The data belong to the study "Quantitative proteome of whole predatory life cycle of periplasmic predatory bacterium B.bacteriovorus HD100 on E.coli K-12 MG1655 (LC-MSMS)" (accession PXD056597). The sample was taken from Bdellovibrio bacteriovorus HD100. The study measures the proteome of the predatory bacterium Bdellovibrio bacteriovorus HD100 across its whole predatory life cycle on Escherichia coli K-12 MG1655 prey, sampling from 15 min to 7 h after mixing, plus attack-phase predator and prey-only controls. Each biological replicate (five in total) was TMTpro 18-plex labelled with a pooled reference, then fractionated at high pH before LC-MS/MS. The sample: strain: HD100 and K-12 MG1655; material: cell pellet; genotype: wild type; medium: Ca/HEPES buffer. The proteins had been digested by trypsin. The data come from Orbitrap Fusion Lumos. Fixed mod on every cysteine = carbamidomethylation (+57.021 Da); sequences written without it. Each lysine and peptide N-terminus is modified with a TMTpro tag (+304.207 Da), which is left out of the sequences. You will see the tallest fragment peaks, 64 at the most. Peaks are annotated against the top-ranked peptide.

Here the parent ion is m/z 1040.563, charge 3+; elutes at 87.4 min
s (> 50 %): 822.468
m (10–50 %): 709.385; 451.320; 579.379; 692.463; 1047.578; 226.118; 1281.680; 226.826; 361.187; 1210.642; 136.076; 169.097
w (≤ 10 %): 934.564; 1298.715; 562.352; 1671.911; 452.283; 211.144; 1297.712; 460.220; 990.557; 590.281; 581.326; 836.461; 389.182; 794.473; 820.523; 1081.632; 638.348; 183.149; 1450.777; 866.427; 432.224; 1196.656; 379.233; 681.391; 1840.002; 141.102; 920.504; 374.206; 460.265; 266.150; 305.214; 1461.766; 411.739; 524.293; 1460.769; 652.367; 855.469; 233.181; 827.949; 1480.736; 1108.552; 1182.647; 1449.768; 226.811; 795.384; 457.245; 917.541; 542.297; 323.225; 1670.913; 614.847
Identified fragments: 136.076 immonium Y, 141.102 int. PA-CO, 169.097 int. PA, 183.149 int. LP-CO, 211.144 int. LP, 226.118 int. PAG, 266.150 int. PAP, 305.214 whole tag, 374.206 int. PLY, 379.233 int. PAPL, 389.182 int. PAGY, 451.320 y1+, 452.283 b1+, 460.220 int. PAGYA, 542.297 int. PAPLY, 562.352 y2-NH3+, 579.379 y2+, 581.326 b2+, 590.281 int. PLYTD, 638.348 b3+, 681.391 a4+, 692.463 y3+, 709.385 b4+, 794.473 a5+, 820.523 y4+, 822.468 b5+, 917.541 y5-NH3+, 934.564 y5+, 990.557 b7+, 1047.578 b8+, 1081.632 y6+, 1182.647 a9+, 1196.656 y7+, 1210.642 b9+, 1281.680 b10+, 1297.712 y8+, 1298.715 y8+ iso1, 1449.768 b12+, 1450.777 b12+ iso1, 1460.769 y9+, 1461.766 y9+ iso1, 1670.913 y11+
Rank 1: FEGALPAGYAPAPLYTDFNQLQK, probability 99%
Modifications: only the fixed ones; Monoisotopic mass: 3118.6625 Da; Intensity explained: 81%; Backbone bonds with an ion: 19 of 22; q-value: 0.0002; Observed mass: 3118.667 Da; Order not shown by the fragments: P6-A7, P11-A12, P13-L14